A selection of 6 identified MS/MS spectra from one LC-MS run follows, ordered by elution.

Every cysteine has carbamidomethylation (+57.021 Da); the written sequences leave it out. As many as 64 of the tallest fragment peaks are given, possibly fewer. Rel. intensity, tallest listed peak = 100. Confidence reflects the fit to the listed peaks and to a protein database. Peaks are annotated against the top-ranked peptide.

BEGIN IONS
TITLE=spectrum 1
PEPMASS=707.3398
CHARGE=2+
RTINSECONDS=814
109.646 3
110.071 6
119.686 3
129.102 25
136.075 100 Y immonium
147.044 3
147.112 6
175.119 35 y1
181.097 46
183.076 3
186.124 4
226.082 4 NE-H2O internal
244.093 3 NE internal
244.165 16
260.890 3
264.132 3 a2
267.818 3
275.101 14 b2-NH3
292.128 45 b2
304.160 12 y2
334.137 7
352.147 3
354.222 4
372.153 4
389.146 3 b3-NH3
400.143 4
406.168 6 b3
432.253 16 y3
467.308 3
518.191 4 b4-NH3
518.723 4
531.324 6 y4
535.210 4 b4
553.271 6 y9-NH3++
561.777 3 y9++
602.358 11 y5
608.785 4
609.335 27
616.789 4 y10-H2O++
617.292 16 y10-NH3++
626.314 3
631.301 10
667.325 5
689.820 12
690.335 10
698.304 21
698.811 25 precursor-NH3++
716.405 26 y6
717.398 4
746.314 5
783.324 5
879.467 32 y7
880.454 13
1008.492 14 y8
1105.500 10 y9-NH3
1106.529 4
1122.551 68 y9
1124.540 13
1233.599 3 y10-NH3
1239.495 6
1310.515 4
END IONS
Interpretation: YQNEYNAVKER - almost certain, 99%
Mods: none; Molecular formula: C61H92N18O21; Calculated mass: 1412.6684 Da; Bond coverage: 9 of 10; Protein match: Coiled-coil domain-containing protein 146 (CCDC146, Q8IYE0); Residues: 130-140

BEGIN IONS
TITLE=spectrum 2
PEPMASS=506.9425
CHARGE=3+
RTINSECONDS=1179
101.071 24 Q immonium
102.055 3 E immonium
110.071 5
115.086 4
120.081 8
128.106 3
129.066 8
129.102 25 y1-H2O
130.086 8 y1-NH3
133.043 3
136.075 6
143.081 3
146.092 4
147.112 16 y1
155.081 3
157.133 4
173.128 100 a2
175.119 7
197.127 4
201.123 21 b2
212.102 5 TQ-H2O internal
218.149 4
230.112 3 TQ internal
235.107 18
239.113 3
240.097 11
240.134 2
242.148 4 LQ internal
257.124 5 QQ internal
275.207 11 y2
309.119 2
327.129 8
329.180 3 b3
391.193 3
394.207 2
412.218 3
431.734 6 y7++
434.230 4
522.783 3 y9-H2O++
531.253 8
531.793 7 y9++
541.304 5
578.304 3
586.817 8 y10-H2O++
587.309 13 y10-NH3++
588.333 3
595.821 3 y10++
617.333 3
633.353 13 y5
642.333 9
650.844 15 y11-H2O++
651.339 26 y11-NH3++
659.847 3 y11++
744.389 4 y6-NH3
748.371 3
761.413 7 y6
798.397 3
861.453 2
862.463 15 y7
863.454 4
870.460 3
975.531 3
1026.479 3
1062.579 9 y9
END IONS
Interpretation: SLQQSLTQTQEKK - almost certain, 99%
Mods: none; Molecular formula: C63H111N19O24; Calculated mass: 1517.8049 Da; Bond coverage: 8 of 12; Protein match: Polyamine-modulated factor 1-binding protein 1 (PMFBP1, Q8TBY8); Residues: 761-773

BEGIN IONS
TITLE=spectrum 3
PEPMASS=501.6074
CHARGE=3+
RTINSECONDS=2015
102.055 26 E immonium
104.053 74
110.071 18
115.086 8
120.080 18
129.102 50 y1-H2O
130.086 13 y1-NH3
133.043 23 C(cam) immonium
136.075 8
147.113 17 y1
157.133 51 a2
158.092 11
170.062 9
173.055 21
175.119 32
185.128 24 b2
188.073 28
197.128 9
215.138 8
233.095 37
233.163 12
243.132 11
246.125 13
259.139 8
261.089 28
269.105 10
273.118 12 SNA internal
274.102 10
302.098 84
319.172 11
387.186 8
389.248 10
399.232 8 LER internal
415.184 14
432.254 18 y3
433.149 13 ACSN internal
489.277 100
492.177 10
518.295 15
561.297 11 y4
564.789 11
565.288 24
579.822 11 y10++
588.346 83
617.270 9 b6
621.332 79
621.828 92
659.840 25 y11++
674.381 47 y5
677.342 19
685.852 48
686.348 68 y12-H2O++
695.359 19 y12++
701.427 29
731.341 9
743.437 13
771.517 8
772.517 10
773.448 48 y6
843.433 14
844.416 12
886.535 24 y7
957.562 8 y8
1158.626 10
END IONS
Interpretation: LACSNALVLEREK - highly likely, 90%
Mods: only the fixed ones; Molecular formula: C63H111N19O21S; Calculated mass: 1501.7923 Da; Bond coverage: 10 of 12; Protein match: Polyamine-modulated factor 1-binding protein 1 (PMFBP1, Q8TBY8); Residues: 263-275

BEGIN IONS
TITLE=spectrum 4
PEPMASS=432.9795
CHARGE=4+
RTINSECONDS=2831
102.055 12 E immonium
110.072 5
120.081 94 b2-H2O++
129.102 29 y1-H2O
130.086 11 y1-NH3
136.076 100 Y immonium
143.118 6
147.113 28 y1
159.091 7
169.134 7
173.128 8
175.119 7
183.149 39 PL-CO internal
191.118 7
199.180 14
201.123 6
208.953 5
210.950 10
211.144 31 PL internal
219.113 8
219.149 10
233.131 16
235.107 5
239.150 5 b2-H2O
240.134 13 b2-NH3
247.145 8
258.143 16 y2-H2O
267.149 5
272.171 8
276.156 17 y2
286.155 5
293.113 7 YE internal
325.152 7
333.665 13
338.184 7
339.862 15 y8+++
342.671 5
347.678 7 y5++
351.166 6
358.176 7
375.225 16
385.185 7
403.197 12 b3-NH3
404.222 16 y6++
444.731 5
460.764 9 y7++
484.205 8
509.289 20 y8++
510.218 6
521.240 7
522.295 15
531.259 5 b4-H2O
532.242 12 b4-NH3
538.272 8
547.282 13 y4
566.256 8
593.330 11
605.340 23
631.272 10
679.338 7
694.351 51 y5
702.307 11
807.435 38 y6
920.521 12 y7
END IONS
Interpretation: QKYEYPLIFDREK - almost certain, 99%
Mods: none; Molecular formula: C81H121N19O23; Calculated mass: 1727.8883 Da; Bond coverage: 7 of 12; Protein match: WD repeat-containing protein 64 (WDR64, B1ANS9); Residues: 942-954

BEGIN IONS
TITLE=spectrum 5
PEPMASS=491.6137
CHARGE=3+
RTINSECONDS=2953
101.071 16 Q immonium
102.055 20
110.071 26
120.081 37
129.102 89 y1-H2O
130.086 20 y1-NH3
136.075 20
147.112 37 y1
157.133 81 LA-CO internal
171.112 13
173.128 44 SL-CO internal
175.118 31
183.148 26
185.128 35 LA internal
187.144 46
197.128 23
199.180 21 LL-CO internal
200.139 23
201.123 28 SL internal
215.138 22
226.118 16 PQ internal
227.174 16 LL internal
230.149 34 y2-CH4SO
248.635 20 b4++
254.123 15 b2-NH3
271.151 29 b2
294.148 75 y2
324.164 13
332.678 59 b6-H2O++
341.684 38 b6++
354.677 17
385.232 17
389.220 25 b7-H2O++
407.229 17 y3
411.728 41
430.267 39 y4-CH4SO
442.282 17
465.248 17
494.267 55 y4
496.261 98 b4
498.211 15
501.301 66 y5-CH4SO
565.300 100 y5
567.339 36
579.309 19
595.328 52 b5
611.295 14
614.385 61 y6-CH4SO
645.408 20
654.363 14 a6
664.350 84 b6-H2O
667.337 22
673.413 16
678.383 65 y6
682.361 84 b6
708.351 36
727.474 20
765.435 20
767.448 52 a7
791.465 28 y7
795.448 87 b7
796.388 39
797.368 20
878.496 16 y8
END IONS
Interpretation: NRPQVSLLASIM(ox)K - almost certain, 99%
Mods: oxidation on M12; Molecular formula: C63H113N19O19S; Calculated mass: 1471.8181 Da; Bond coverage: 10 of 12; Protein match: IQ domain-containing protein N (IQCN, Q9H0B3); Residues: 427-439

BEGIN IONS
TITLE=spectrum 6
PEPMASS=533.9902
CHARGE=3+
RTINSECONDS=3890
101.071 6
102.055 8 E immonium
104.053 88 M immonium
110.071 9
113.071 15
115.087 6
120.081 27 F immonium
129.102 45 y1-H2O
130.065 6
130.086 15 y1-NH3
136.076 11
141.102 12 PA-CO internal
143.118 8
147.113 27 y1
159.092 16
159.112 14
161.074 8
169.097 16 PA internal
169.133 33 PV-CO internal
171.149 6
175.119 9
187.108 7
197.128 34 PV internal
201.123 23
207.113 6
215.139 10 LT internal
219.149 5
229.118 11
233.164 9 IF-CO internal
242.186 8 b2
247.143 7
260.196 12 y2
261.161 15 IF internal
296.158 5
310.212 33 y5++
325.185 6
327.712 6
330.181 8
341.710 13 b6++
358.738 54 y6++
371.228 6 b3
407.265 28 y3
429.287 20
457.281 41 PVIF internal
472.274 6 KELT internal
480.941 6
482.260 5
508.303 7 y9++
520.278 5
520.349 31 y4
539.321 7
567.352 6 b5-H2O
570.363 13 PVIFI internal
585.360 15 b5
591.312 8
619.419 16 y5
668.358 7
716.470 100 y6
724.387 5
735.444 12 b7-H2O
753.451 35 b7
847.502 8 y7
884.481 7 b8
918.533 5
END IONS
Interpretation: LKELTPAMPVIFIK - almost certain, 99%
Mods: none; Molecular formula: C77H130N16O18S; Calculated mass: 1598.9470 Da; Bond coverage: 11 of 13; Protein match: Dynein axonemal heavy chain 17 (DNAH17, Q9UFH2); Residues: 4396-4409

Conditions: Biological source: Homo sapiens. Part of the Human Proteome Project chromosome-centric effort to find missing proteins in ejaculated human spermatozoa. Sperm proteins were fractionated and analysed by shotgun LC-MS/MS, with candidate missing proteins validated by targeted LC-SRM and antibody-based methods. Conditions of this sample: material: ejaculated spermatozoa. Protein digestion was performed with trypsin. Fragmentation | HCD.